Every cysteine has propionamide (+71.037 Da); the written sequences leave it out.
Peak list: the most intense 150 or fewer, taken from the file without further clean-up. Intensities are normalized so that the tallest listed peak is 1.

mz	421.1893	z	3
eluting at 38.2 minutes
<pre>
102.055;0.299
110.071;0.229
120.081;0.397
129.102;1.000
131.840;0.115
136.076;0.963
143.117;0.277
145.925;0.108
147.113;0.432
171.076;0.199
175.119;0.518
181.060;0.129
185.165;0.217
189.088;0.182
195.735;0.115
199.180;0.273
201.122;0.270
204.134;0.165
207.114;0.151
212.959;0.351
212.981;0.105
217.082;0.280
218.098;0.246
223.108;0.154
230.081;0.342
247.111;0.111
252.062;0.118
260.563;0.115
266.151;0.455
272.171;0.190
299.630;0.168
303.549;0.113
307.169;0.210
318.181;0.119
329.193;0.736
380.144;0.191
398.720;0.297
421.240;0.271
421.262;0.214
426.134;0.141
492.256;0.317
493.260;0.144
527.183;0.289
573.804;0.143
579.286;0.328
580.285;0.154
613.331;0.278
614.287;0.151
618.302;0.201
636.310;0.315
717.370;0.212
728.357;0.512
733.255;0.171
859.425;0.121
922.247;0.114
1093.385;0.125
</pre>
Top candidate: TDYM(+15.99)VGSYGPR [near certain]
Modified residues: oxidation on M4 | Molecular formula: C54H80N14O19S | Error: +1.3 ppm | Bond coverage: 9 of 10 | Neutral mass: 1260.546 Da | Residues the ladder does not order: T1-D2
Identified fragments:
* 136.076 = imm(Y)
* 329.193 = y3
* 175.119 = y1
* 579.286 = y5
* 492.256 = y4
* 636.310 = y6
* 527.183 = b4
* 217.082 = b2
* 717.370 = y7-H2O
* 618.302 = y6-H2O
* 380.144 = b3
* 272.171 = y2
* 189.088 = a2
* 580.285 = y5 13C
* 493.260 = y4 13C
* 426.134 = internal-DYM(+15.99)

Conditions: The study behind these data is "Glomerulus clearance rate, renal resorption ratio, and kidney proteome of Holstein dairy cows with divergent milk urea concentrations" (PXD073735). Species sampled: Bos taurus. Sample conditions: strain: German Holstein; material: kidney cortex and medulla; medium: total mixed ration, 15% crude protein. The sample was digested using trypsin. Instrument for these spectra: Q Exactive HF.